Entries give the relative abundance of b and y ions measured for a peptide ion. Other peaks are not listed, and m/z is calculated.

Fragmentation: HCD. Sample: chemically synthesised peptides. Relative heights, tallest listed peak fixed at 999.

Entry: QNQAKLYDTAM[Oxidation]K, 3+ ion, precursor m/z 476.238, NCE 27
147.113 [111] y1
233.620 [55] y4²⁺
243.109 [166] b2
291.134 [28] y5²⁺
294.148 [139] y2
365.185 [250] y3
371.167 [28] b3
372.665 [139] y6²⁺
429.207 [83] y7²⁺
442.204 [28] b4
466.233 [611] y4
493.255 [278] y8²⁺
528.773 [361] y9²⁺
570.299 [28] b5
581.260 [999] y5
592.803 [222] y10²⁺
640.801 [28] b11²⁺
649.824 [250] y11²⁺
683.383 [28] b6
744.323 [555] y6
857.407 [194] y7

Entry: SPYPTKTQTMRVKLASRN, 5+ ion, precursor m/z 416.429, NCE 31
133.061 [30] y1
185.092 [100] b2
280.661 [10] y5²⁺
289.162 [10] y2
348.155 [30] b3
376.194 [190] y3
435.247 [30] y11³⁺
447.231 [270] y4
468.930 [90] y12³⁺
506.941 [10] b13³⁺
511.628 [160] y13³⁺
537.814 [70] y9²⁺
545.310 [250] y14³⁺
560.315 [110] y5
577.661 [999] y15³⁺
588.338 [210] y10²⁺
632.016 [100] y16³⁺
652.367 [150] y11²⁺
688.410 [10] y6
702.891 [310] y12²⁺
766.938 [160] y13²⁺
787.478 [10] y7
817.462 [180] y14²⁺
865.988 [10] y15²⁺

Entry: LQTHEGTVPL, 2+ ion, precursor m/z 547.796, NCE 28
229.155 [999] y2
480.257 [20] b4
609.299 [40] b5
666.321 [20] b6
767.368 [100] b7
866.437 [280] b8

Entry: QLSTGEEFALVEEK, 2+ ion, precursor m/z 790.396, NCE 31
147.113 [619] y1
242.150 [999] b2
276.155 [835] y2
329.182 [316] b3
405.198 [873] y3
487.251 [63] b5
504.266 [986] y4
617.350 [531] y5
688.388 [582] y6
835.456 [544] y7
964.499 [405] y8
1076.526 [76] b10
1093.541 [114] y9
1150.563 [392] y10
1251.610 [177] y11
1338.642 [468] y12

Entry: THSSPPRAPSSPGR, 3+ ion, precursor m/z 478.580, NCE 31
175.119 [20] y1
239.114 [230] b2
326.146 [30] b3
462.754 [10] y9²⁺
503.257 [30] y5
511.281 [110] y10²⁺
554.797 [200] y11²⁺
598.313 [999] y12²⁺
600.310 [30] y6
666.842 [20] y13²⁺
671.347 [20] y7

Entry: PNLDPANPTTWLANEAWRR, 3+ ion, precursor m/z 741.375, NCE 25
212.103 [247] b2
325.187 [103] b3
440.214 [268] b4
722.347 [21] b7
750.889 [93] y12²⁺
807.910 [41] y13²⁺
843.429 [31] y14²⁺
891.955 [999] y15²⁺
949.469 [258] y16²⁺
1006.011 [216] y17²⁺
1063.032 [113] y18²⁺